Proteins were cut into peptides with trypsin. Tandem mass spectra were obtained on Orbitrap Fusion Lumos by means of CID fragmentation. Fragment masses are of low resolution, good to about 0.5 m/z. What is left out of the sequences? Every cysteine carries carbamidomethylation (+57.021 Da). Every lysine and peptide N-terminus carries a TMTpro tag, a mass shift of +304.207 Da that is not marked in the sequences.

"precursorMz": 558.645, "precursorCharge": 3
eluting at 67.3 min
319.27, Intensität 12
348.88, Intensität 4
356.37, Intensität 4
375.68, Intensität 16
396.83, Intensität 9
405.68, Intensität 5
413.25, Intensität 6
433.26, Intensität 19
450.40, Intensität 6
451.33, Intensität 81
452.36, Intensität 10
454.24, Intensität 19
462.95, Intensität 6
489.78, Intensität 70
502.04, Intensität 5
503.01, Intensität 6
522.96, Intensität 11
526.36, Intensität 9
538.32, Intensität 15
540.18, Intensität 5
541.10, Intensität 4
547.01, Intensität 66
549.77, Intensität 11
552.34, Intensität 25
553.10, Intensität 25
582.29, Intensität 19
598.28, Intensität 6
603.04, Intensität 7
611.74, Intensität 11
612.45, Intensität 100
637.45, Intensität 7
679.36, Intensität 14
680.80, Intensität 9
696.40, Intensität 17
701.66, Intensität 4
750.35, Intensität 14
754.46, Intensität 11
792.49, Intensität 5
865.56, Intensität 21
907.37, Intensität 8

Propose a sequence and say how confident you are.
M(ox)NALDLNMK, 99%

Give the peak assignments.
451.33 -> y1; 489.78 -> b6++; 547.01 -> b7++; 865.56 -> b5; 582.29 -> y2; 433.26 -> b5++ or y1-H2O; 696.40 -> y3; 375.68 -> b4++; 750.35 -> b4; 679.36 -> y3-NH3; 611.74 -> y8++; 637.45 -> b3; 462.95 -> y5++; 792.49 -> y4-NH3; 348.88 -> y3++

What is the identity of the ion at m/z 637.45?
m/z 637.45 represents b3, namely the first 3 residues (MNA), charge 1+.

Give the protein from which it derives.
Heme oxygenase 2 (HMOX2, P30519), residues 206 to 214.